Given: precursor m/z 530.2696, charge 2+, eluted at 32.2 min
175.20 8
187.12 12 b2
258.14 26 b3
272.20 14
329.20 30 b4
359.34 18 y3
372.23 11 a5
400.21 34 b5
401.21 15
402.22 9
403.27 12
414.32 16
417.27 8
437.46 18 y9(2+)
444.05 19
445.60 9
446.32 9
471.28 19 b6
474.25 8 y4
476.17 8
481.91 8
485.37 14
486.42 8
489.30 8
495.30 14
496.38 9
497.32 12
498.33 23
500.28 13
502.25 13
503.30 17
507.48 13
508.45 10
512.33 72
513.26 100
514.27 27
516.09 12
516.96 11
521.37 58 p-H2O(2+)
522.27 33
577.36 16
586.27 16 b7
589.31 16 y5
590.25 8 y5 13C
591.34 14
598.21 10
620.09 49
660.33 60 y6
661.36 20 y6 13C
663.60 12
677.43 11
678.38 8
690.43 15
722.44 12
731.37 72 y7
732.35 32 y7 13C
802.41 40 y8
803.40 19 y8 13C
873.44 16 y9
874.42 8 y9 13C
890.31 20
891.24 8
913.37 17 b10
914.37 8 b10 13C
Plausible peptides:
* DAAAAADDLVK (99%)
Elemental formula: C44H74N12O18
Precursor mass error: +0.2 ppm
Matched intensity: 44%
Backbone bonds with an ion: 8 of 10
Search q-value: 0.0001
Organism: Chlamydomonas reinhardtii

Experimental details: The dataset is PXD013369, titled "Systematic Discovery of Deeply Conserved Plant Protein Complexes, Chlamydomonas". Sample from Chlamydomonas reinhardtii. Proteins were subjected to digestion with trypsin. Frag. method: CID. The fragment scans are low resolution (about ±0.5 m/z).